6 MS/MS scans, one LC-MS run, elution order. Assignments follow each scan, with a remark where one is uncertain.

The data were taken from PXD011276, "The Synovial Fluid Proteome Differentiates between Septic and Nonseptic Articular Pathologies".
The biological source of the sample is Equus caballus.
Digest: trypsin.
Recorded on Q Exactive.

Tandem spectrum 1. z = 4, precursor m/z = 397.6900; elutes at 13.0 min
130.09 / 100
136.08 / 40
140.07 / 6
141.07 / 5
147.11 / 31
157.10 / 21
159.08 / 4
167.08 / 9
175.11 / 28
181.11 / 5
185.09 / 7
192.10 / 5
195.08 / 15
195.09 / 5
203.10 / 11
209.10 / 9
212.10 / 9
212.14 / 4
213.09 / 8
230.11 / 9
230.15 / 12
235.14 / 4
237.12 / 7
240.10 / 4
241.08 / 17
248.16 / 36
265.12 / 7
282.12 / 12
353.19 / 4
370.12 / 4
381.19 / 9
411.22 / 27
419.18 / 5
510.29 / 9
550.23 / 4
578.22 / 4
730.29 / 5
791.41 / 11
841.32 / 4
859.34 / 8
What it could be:
#1 TTQEEAHGSHVYTK: 0.90
Precursor error: -1.0 ppm
Cleavages seen: 6 of 13
Protein: Alpha-2-macroglobulin (A2M, F6QAD8)
Stretches of unproven order: Q3-H7, G8-H10
Labelled peaks:
130.09 / 100 y1-NH3
136.08 / 40 imm. Y
140.07 / 6 n/a
141.07 / 5 n/a
147.11 / 31 y1
157.10 / 21 n/a
159.08 / 4 n/a
167.08 / 9 n/a
175.11 / 28 a2
181.11 / 5 internal AH-CO
185.09 / 7 b2-H2O
192.10 / 5 n/a
195.08 / 15 n/a
195.09 / 5 internal HG
203.10 / 11 b2
209.10 / 9 internal AH
212.10 / 9 internal TQ-H2O
212.14 / 4 n/a
213.09 / 8 n/a
230.11 / 9 internal TQ
230.15 / 12 y2-H2O
235.14 / 4 n/a
237.12 / 7 internal YT-CO
240.10 / 4 n/a
241.08 / 17 n/a
248.16 / 36 y2
265.12 / 7 internal YT
282.12 / 12 internal HGS
353.19 / 4 n/a
370.12 / 4 n/a
381.19 / 9 internal GSHV
411.22 / 27 y3
419.18 / 5 internal HGSH
510.29 / 9 y4
550.23 / 4 n/a
578.22 / 4 n/a
730.29 / 5 n/a
791.41 / 11 y7
841.32 / 4 n/a
859.34 / 8 n/a

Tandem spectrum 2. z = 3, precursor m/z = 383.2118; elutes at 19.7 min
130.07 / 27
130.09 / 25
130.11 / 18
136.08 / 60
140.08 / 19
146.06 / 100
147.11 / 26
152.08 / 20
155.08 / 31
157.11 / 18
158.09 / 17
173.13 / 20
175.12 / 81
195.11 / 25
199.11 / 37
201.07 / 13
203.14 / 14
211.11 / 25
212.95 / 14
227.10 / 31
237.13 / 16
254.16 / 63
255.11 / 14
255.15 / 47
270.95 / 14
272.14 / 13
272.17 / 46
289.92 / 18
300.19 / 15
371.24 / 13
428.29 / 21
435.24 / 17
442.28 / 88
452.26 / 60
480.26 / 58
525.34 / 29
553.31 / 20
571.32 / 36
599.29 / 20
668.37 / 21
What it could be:
#1 RPPEPEAVPR: 0.99
Precursor error: -0.9 ppm
Cleavages seen: 7 of 9
Protein: Fibulin-2 (FBLN2, F6YCN2)
Stretches of unproven order: R1-P2, P3-E4
Labelled peaks:
130.07 / 27 n/a
130.09 / 25 n/a
130.11 / 18 n/a
136.08 / 60 n/a
140.08 / 19 n/a
146.06 / 100 n/a
147.11 / 26 n/a
152.08 / 20 n/a
155.08 / 31 n/a
157.11 / 18 y1-H2O
158.09 / 17 y1-NH3
173.13 / 20 n/a
175.12 / 81 y1
195.11 / 25 internal PP
199.11 / 37 internal PE-CO
201.07 / 13 n/a
203.14 / 14 n/a
211.11 / 25 n/a
212.95 / 14 n/a
227.10 / 31 internal PE
237.13 / 16 b2-NH3
254.16 / 63 b2
255.11 / 14 n/a
255.15 / 47 y2-NH3
270.95 / 14 n/a
272.14 / 13 n/a
272.17 / 46 y2
289.92 / 18 n/a
300.19 / 15 n/a
371.24 / 13 y3
428.29 / 21 n/a
435.24 / 17 n/a
442.28 / 88 y4
452.26 / 60 a4
480.26 / 58 b4
525.34 / 29 n/a
553.31 / 20 y5-H2O
571.32 / 36 y5
599.29 / 20 n/a
668.37 / 21 y6

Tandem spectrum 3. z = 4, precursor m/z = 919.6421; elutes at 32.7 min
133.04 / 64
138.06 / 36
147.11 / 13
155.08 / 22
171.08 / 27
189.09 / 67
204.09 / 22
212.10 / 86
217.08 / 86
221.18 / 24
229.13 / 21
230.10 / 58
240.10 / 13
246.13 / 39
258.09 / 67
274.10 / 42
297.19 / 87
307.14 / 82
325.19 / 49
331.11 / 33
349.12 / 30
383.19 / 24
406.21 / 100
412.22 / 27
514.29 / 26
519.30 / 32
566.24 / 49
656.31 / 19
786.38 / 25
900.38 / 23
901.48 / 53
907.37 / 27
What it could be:
#1 SEGSPGGISTC(+57.02)LPC(+57.02)PDENHTSRPGSTSPEDC(+57.02)VC(+57.02)K: 0.60
Labelled peaks:
133.04 / 64 imm. C(cam)
138.06 / 36 n/a
147.11 / 13 y1
155.08 / 22 n/a
171.08 / 27 n/a
189.09 / 67 a2
204.09 / 22 n/a
212.10 / 86 internal PGG
217.08 / 86 b2
221.18 / 24 n/a
229.13 / 21 n/a
230.10 / 58 n/a
240.10 / 13 n/a
246.13 / 39 n/a
258.09 / 67 n/a
274.10 / 42 b3
297.19 / 87 n/a
307.14 / 82 y2
325.19 / 49 internal PGGI
331.11 / 33 internal STC(+57.02)-H2O
349.12 / 30 internal STC(+57.02)
383.19 / 24 n/a
406.21 / 100 y3
412.22 / 27 internal PGGIS
514.29 / 26 n/a
519.30 / 32 n/a
566.24 / 49 y4
656.31 / 19 n/a
786.38 / 25 n/a
900.38 / 23 n/a
901.48 / 53 n/a
907.37 / 27 y7

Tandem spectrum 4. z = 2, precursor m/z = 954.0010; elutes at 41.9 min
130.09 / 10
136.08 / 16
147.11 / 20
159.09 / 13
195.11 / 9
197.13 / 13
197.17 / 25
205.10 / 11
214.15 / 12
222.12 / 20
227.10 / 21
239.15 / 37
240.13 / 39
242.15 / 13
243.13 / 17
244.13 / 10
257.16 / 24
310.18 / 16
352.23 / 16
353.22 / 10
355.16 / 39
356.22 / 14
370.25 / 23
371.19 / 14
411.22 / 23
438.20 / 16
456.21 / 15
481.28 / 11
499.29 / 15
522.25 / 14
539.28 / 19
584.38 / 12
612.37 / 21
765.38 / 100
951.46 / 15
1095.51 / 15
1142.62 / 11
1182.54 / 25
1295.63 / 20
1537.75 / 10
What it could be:
#1 KQIEILSGSWPEQTYK: 0.99
Precursor error: +2.0 ppm
Cleavages seen: 12 of 15
Protein: Complement factor H (CFH, F7E3H8)
Stretches of unproven order: K1-Q2, G8-S9, P11-E12
Labelled peaks:
130.09 / 10 y1-NH3
136.08 / 16 imm. Y
147.11 / 20 y1
159.09 / 13 imm. W
195.11 / 9 n/a
197.13 / 13 n/a
197.17 / 25 n/a
205.10 / 11 n/a
214.15 / 12 internal QI-CO
222.12 / 20 n/a
227.10 / 21 internal PE
239.15 / 37 b2-H2O
240.13 / 39 b2-NH3
242.15 / 13 internal QI
243.13 / 17 internal IE
244.13 / 10 n/a
257.16 / 24 b2
310.18 / 16 y2
352.23 / 16 b3-H2O
353.22 / 10 b3-NH3
355.16 / 39 internal PEQ
356.22 / 14 internal IEI
370.25 / 23 b3
371.19 / 14 internal QIE
411.22 / 23 y3
438.20 / 16 n/a
456.21 / 15 internal PEQT
481.28 / 11 b4-H2O
499.29 / 15 b4
522.25 / 14 y4-NH3
539.28 / 19 y4
584.38 / 12 a5
612.37 / 21 b5
765.38 / 100 y6
951.46 / 15 y7
1095.51 / 15 y9
1142.62 / 11 b10
1182.54 / 25 y10
1295.63 / 20 y11
1537.75 / 10 y13

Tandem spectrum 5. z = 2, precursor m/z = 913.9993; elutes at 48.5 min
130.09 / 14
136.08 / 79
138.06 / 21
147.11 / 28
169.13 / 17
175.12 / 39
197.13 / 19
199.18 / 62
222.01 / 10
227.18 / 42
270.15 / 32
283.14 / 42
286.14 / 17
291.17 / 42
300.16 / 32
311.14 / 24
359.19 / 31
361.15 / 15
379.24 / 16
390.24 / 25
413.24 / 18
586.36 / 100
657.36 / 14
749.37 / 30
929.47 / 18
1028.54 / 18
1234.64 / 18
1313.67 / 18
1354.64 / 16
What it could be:
#1 LITSVADVVNNDPVVGSK: 0.90
Precursor error: +3.0 ppm
Cleavages seen: 8 of 17
Protein: Alpha-1,4 glucan phosphorylase (PYGL, A0A9L0TSV9)
Stretches of unproven order: T3-V5, A6-V8, N10-D12, P13-V14, G16-S17
Labelled peaks:
130.09 / 14 y1-NH3
136.08 / 79 n/a
138.06 / 21 n/a
147.11 / 28 y1
169.13 / 17 internal PV-CO
175.12 / 39 n/a
197.13 / 19 internal PV
199.18 / 62 a2
222.01 / 10 n/a
227.18 / 42 b2
270.15 / 32 n/a
283.14 / 42 n/a
286.14 / 17 internal VAD
291.17 / 42 y3
300.16 / 32 n/a
311.14 / 24 n/a
359.19 / 31 internal TSVA
361.15 / 15 n/a
379.24 / 16 n/a
390.24 / 25 y4
413.24 / 18 n/a
586.36 / 100 y6
657.36 / 14 n/a
749.37 / 30 n/a
929.47 / 18 y9
1028.54 / 18 y10
1234.64 / 18 n/a
1313.67 / 18 y13
1354.64 / 16 n/a

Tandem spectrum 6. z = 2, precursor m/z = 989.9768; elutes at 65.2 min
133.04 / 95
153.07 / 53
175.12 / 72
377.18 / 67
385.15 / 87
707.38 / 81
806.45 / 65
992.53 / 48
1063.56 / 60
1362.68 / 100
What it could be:
#1 QIC(+57.02)TNPSDAWVQQYIR: 0.90
Precursor error: +1.2 ppm
Cleavages seen: 6 of 15
Stretches of unproven order: Q1-N5, P6-D8, Q12-I15
Labelled peaks:
133.04 / 95 imm. C(cam)
153.07 / 53 n/a
175.12 / 72 y1
377.18 / 67 n/a
385.15 / 87 b3-NH3
707.38 / 81 y5
806.45 / 65 y6
992.53 / 48 y7
1063.56 / 60 y8
1362.68 / 100 y11